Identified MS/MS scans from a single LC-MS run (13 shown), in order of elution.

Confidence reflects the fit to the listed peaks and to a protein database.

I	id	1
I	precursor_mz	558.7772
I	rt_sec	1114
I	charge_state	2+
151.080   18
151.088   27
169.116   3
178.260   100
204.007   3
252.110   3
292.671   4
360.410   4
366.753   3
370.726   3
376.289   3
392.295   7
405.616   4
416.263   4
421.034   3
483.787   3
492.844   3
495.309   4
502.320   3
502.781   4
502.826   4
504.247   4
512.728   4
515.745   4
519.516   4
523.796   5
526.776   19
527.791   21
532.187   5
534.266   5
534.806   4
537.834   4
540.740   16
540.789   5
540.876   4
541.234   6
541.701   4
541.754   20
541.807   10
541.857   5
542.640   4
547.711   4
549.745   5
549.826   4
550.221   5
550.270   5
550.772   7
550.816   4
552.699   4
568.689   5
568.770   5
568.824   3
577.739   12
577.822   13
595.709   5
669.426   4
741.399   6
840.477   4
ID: M(ox)EVSHTQRL 0.90
PTMs: oxidation on M1
Bonds covered: 3 of 8
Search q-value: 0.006
Protein's organism: Homo sapiens
Precursor neutral mass: 1115.540 Da
Residues the ladder does not order: M1-E2, S4-T6, Q7-L9
Fragment ions:
precursor-CH4SO++ 526.776
precursor-NH3++ M+1 550.772
y6 741.399
precursor-NH3++ 550.270
y7 840.477
y3 416.263

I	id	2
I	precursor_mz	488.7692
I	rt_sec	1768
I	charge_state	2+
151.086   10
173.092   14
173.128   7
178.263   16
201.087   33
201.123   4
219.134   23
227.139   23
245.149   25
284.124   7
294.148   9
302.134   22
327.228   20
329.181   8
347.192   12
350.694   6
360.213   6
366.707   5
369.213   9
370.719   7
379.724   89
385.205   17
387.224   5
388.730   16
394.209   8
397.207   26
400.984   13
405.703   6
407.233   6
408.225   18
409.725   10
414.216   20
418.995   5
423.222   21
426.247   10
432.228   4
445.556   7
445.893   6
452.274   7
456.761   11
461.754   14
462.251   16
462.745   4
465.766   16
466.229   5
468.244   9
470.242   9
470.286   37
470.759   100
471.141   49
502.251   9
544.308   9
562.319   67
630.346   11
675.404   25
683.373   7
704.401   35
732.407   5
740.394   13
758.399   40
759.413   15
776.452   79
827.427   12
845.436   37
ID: AETLSKQSI 0.99
PTMs: none
Bonds covered: 7 of 8
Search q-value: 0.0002
Protein's organism: Homo sapiens
Precursor neutral mass: 975.524 Da
Residues the ladder does not order: A1-E2
Fragment ions:
y7-H2O++ 379.724
y7 776.452
y5 562.319
b7 758.399
b8 845.436
b2 201.087
b4-H2O 397.207
y6 675.404
y2 219.134
b3 302.134
b8++ 423.222
b8-H2O++ 414.216
y7++ 388.730
a2 173.092
b7-H2O 740.394
b8-H2O 827.427
y3 347.192
b6 630.346
b5 502.251
y5-H2O 544.308
y3-H2O 329.181
b3-H2O 284.124
y2-H2O 201.123

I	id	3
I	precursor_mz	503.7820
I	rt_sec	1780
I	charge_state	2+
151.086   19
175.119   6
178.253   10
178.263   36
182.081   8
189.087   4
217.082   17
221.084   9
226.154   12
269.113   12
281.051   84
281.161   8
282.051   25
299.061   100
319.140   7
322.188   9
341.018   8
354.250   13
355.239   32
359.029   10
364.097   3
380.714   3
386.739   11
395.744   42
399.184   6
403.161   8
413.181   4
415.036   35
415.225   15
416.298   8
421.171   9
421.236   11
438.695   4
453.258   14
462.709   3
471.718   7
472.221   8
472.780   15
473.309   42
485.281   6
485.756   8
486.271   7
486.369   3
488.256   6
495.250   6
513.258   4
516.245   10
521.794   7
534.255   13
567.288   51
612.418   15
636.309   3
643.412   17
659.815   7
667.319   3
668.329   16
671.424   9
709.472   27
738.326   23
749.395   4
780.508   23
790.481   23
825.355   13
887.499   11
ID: SEFGIPKKT 0.99
PTMs: none
Bonds covered: 5 of 8
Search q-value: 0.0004
Protein's organism: Homo sapiens
Precursor neutral mass: 1005.549 Da
Residues the ladder does not order: S1-E2, P6-K8
Fragment ions:
y4 473.309
y7++ 395.744
y7 790.481
b2 217.082
y6 643.412
internal PKK 354.250
b5 534.255
b8 887.499
y7-H2O++ 386.739
b5-H2O 516.245
b4 421.171
b4-H2O 403.161
a2 189.087
Probably mixed in: QVAPPVLKR, 2+, precursor 504.32. Ions: y1 175.119, y3 416.298, y5 612.418, y6 709.472, y7 780.508

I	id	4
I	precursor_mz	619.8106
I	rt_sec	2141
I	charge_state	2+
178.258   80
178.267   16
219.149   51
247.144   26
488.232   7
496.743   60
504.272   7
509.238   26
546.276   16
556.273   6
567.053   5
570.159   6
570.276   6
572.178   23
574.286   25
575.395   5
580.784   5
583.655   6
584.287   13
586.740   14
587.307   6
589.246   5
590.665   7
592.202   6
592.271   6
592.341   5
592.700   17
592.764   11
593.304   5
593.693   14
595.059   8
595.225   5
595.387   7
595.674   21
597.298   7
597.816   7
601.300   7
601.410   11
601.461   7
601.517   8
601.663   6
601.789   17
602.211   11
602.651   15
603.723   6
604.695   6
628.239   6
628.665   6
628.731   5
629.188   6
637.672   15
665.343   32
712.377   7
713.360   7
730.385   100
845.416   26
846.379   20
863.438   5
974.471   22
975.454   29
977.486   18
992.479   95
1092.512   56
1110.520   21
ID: FVFDRPTNDK 0.99
PTMs: none
Bonds covered: 8 of 9
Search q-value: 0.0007
Precursor neutral mass: 1237.607 Da
Residues the ladder does not order: P6-T7
Fragment ions:
y6 730.385
y8 992.479
y8++ 496.743
b9 1092.512
a2 219.149
b5 665.343
y8-NH3 975.454
b4 509.238
y7 845.416
b2 247.144
y5 574.286
y8-H2O 974.471
b8 977.486
y9++ 546.276
y6-NH3 713.360
y8-NH3++ 488.232
y6-H2O 712.377
y5-H2O 556.273
b7 863.438

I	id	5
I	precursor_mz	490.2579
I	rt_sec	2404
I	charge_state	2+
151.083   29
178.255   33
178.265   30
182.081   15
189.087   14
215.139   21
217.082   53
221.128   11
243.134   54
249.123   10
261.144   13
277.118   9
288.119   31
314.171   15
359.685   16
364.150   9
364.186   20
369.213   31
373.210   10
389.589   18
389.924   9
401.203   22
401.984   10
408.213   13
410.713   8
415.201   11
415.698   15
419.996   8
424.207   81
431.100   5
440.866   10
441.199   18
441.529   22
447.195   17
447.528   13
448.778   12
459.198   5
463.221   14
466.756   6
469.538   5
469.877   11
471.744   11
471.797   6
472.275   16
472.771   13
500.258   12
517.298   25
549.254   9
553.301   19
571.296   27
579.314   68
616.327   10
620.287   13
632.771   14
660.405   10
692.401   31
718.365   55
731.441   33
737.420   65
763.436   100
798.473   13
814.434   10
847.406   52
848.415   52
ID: SEALSKPTF 0.99
PTMs: none
Bonds covered: 5 of 8
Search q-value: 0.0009
Protein's organism: Homo sapiens
Precursor neutral mass: 978.501 Da
Residues the ladder does not order: S1-E2, S5-K6, P7-T8
Fragment ions:
y7 763.436
y5 579.314
b2 217.082
b3 288.119
y6 692.401
b4 401.203
y3 364.186
internal EAL 314.171
a2 189.087
b8 814.434
a4 373.210
y2-H2O 249.123
b6 616.327
Probably mixed in: RASGQAFEL, 2+, precursor 489.75. Ions: y2 261.144, y3 408.213, b5 500.258, b6 571.296, b7 718.365, b8 847.406

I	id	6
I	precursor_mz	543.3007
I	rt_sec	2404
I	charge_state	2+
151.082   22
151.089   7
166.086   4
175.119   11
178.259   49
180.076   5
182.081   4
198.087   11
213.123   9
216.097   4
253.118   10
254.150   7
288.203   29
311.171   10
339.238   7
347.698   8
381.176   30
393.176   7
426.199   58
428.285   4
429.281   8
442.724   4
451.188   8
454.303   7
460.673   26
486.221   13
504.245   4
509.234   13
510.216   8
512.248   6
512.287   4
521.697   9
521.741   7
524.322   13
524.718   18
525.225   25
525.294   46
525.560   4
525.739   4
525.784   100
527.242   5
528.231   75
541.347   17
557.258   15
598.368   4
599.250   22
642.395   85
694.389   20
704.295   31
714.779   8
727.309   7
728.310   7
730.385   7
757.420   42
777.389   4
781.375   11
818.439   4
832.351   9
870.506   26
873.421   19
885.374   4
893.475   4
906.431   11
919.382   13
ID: QSIDTPGVIR 0.99
PTMs: none
Bonds covered: 6 of 9
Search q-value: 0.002
Protein's organism: Homo sapiens
Precursor neutral mass: 1084.587 Da
Residues the ladder does not order: Q1-S2, P6-V8
Fragment ions:
y6 642.395
b5-NH3 528.231
b4-H2O 426.199
y7 757.420
y2 288.203
y8 870.506
y5 541.347
y5-NH3 524.322
b2-H2O 198.087
b8-NH3 781.375
y1 175.119
b3-H2O 311.171
internal PGV 254.150
b5-H2O 527.242
b9-H2O 893.475
b2 216.097

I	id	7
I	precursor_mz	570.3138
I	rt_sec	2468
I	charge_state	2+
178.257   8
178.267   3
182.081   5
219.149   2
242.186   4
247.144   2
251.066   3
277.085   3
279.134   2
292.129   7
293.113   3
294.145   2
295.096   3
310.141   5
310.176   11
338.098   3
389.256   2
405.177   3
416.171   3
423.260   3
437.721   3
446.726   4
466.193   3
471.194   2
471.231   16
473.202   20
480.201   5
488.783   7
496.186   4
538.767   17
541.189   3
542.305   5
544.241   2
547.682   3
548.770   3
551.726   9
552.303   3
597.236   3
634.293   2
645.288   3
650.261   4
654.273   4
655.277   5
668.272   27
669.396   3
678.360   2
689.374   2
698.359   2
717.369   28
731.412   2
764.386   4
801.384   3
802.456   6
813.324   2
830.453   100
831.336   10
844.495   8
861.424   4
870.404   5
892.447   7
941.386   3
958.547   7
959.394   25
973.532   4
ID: RNAEVFLKY 0.95
PTMs: none
Bonds covered: 4 of 8
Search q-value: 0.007
Protein's organism: Homo sapiens
Precursor neutral mass: 1138.613 Da
Residues the ladder does not order: R1-E4, V5-F6
Fragment ions:
b7 830.453
b6 717.369
b4 471.231
y2 310.176
b8 958.547
a7 802.456
y1 182.081
y3 423.260
y5 669.396
internal FLK 389.256
a6 689.374
Probably mixed in: YM(ox)GQTAYQY, 2+, precursor 570.74. Ions: y2 310.141, y3 473.202, b4 496.186, y4 544.241, b5 597.236, y5 645.288, b6 668.272, b7 831.336, b8 959.394

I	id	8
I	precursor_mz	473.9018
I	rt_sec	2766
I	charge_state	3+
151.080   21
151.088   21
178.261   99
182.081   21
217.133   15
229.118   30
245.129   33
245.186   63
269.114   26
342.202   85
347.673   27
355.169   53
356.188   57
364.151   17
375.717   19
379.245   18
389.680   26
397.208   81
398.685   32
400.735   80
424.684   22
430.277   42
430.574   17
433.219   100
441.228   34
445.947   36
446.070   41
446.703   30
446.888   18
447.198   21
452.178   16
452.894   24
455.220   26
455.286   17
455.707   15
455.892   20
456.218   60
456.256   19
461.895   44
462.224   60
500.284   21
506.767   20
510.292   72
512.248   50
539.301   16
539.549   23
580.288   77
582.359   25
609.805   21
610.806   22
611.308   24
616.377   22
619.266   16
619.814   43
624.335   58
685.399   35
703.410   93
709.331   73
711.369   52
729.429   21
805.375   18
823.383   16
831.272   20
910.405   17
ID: REFFESNIKSY 0.99
PTMs: none
Bonds covered: 8 of 10
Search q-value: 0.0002
Protein's organism: Homo sapiens
Precursor neutral mass: 1418.684 Da
Residues the ladder does not order: R1-F3
Fragment ions:
b3 433.219
y3 397.208
b4 580.288
b5 709.331
y4 510.292
y5 624.335
y6++ 356.188
b5++ 355.169
y6 711.369
b8++ 512.248
b10++ 619.814
b6++ 398.685
b7-H2O++ 446.703
y6-NH3++ 347.673
b6-H2O++ 389.680
y2 269.114
b10-H2O++ M+1 611.308
b10-H2O++ 610.806
y1 182.081
b7-NH3++ 447.198
internal FES 364.151
b7 910.405
y7-NH3 823.383
b7++ 455.707

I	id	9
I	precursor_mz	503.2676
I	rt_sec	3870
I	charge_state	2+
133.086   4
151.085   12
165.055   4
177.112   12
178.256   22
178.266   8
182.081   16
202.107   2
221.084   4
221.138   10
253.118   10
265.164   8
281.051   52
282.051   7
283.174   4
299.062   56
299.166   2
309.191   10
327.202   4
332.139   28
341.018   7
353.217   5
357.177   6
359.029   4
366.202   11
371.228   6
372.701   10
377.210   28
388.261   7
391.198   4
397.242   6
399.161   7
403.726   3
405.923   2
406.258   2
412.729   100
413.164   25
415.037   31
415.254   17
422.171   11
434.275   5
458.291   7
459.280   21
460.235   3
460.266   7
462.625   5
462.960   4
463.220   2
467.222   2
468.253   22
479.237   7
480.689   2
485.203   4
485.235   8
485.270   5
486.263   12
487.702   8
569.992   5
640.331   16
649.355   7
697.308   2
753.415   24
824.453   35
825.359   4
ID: QEVPSVLAY 0.95
PTMs: none
Bonds covered: 4 of 8
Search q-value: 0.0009
Protein's organism: Homo sapiens
Precursor neutral mass: 1004.521 Da
Residues the ladder does not order: Q1-V3, P4-V6
Fragment ions:
b8 824.453
b7 753.415
b6 640.331
y1 182.081
y3 366.202
y2 253.118
y6 649.355
b3 357.177

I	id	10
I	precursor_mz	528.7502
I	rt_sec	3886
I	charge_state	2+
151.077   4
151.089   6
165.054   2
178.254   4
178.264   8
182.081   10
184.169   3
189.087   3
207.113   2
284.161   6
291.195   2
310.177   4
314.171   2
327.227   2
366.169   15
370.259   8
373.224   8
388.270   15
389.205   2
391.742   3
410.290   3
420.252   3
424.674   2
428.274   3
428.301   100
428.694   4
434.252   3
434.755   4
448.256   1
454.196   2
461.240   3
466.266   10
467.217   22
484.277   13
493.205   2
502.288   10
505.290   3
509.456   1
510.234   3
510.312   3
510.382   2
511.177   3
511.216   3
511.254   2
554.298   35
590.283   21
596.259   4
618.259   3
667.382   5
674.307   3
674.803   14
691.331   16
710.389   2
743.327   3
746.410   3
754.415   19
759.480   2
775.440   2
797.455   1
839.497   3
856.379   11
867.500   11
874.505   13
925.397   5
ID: AEIFETSM(ox)L 0.99
PTMs: oxidation on M8
Bonds covered: 5 of 8
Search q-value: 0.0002
Protein's organism: Homo sapiens
Precursor neutral mass: 1055.486 Da
Residues the ladder does not order: A1-I3, S7-M8
Fragment ions:
y4 467.217
b5 590.283
b6 691.331
y3 366.169
b8 925.397
y5 596.259
b4 461.240
y6 743.327
b3 314.171
Probably mixed in: STISLPFKY, 2+, precursor 528.29. Ions: y1 182.081, b2 189.087, y2 310.177, b4 389.205, b5 502.288, y4 554.298, y5 667.382, b7 746.410, y6 754.415, y7 867.500, b8 874.505

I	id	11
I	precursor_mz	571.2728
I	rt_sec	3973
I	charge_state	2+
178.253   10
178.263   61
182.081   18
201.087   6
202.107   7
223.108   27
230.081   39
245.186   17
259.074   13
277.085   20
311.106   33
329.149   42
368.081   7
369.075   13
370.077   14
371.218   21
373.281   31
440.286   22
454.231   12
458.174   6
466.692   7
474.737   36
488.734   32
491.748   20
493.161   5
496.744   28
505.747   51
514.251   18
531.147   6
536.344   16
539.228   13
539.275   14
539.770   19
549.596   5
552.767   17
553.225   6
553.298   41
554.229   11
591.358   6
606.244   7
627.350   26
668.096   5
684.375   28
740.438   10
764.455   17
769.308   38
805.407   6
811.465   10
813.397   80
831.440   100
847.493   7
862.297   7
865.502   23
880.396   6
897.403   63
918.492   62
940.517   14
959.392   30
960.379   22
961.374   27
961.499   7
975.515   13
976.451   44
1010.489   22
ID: YM(ox)FGKGIYF 0.99
PTMs: oxidation on M2
Bonds covered: 5 of 8
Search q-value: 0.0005
Precursor neutral mass: 1140.531 Da
Residues the ladder does not order: Y1-M2, K5-I7
Fragment ions:
y7 831.440
b7 813.397
b8 976.451
y2 329.149
b2 311.106
b8++ 488.734
y6 684.375
y5 627.350
precursor-CH4SO++ 539.275
b3 458.174

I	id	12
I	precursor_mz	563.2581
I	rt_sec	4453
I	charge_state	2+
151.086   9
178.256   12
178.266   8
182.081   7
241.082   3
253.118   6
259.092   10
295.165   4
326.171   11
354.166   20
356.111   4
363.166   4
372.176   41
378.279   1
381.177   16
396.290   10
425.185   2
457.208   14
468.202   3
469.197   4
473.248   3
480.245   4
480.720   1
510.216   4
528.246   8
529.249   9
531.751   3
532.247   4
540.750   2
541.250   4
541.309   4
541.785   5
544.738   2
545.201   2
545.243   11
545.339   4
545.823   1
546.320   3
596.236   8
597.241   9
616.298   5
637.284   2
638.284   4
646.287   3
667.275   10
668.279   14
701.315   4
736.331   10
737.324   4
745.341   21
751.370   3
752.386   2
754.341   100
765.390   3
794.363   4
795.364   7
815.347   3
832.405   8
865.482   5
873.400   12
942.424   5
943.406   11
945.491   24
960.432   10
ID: EEIPFEQSF 0.99
PTMs: none
Bonds covered: 6 of 8
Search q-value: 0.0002
Protein's organism: Homo sapiens
Precursor neutral mass: 1124.502 Da
Residues the ladder does not order: P4-F5
Fragment ions:
y6 754.341
b3 372.176
b6 745.341
b3-H2O 354.166
y3 381.177
b7 873.400
b8-NH3 943.406
b2 259.092
y6-H2O 736.331
b8 960.432
y2 253.118
b5 616.298
b8-H2O 942.424
y4 510.216
y3-H2O 363.166
b2-H2O 241.082
Probably mixed in: GLM(ox)DYAFQY, 2+, precursor 562.24. Ions: y1 182.081, y3 457.208, y4 528.246, b5 596.236, b6 667.275

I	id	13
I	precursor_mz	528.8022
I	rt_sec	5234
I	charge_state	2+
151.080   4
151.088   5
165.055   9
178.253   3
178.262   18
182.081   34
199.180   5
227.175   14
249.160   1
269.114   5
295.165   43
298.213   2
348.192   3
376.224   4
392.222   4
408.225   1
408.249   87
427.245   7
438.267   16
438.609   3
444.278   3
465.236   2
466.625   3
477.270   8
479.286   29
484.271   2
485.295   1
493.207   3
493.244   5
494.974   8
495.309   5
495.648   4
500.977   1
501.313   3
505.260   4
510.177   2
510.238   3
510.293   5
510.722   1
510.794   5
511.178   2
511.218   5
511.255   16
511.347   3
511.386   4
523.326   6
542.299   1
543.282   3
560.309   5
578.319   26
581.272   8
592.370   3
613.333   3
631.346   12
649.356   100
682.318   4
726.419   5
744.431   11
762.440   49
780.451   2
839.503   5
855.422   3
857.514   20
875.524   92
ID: YLSTLALLY 0.99
PTMs: none
Bonds covered: 6 of 8
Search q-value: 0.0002
Protein's organism: Homo sapiens
Precursor neutral mass: 1055.590 Da
Residues the ladder does not order: Y1-L2, S3-T4
Fragment ions:
b6 649.356
b8 875.524
y3 408.249
b7 762.440
y2 295.165
y1 182.081
y4 479.286
b5 578.319
b8-H2O 857.514
internal LL 227.175
b6-H2O 631.346
b7-H2O 744.431
b5-H2O 560.309
internal LL-CO 199.180
y5 592.370
y7 780.451
internal LAL 298.213
b4 465.236
a2 249.160

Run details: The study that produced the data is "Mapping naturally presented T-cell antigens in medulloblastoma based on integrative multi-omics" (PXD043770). The sample derives from Homo sapiens. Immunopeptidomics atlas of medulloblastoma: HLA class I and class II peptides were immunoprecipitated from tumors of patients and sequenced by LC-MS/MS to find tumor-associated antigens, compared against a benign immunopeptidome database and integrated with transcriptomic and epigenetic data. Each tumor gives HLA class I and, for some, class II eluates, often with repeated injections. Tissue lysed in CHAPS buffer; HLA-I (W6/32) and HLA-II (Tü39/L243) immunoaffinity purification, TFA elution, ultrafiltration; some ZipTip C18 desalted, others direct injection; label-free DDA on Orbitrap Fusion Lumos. Sample conditions: material: brain tumor tissue; clinical group: medulloblastoma; extract: HLA class I immunoprecipitation (W6/32). The peptides under study were measured in the absence of a protease digestion step. The spectra come from Orbitrap Fusion Lumos, and fragmentation was by CID.